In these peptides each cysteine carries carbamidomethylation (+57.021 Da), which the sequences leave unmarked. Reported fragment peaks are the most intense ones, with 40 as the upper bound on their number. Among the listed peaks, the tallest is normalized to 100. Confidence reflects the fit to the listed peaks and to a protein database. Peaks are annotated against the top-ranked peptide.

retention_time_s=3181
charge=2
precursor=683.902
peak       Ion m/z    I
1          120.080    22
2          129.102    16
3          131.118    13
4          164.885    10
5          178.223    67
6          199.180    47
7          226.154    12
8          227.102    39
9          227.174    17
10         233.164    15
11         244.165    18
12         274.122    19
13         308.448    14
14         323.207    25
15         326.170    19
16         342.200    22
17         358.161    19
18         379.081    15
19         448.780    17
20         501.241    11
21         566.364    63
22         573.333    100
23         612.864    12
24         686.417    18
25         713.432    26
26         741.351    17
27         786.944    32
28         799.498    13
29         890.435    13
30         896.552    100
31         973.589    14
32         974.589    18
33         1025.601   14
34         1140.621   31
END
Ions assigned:
m/z 199.18: a2+
m/z 227.10: internal EP
m/z 227.17: b2+
m/z 342.20: b3+
m/z 358.16: internal LDE
m/z 448.78: y8++
m/z 573.33: y5+
m/z 686.42: y6+
m/z 799.50: y7+
m/z 896.55: y8+
m/z 1025.60: y9+
m/z 1140.62: y10+
Possible identities:
1. LLDEPLIPSTLR (confidence 99%)
Modified residues: none
Elemental formula: C62H107N15O19
Monoisotopic mass: 1365.7868 Da
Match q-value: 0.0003
Measured neutral mass: 1365.789 Da
Order not shown by the fragments: P8-R12

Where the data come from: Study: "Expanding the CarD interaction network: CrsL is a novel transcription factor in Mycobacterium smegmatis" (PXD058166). The sample was prepared from Mycolicibacterium smegmatis. Experimental condition: material: cells; genotype: wild type (untagged); time: stationary phase (24 h); medium: Middlebrook 7H9 with 0.2% glycerol and 0.05% Tween 80; extract: anti-FLAG immunoprecipitation eluate. Digestion was done with trypsin. Acquisition: HCD on Orbitrap Fusion Lumos.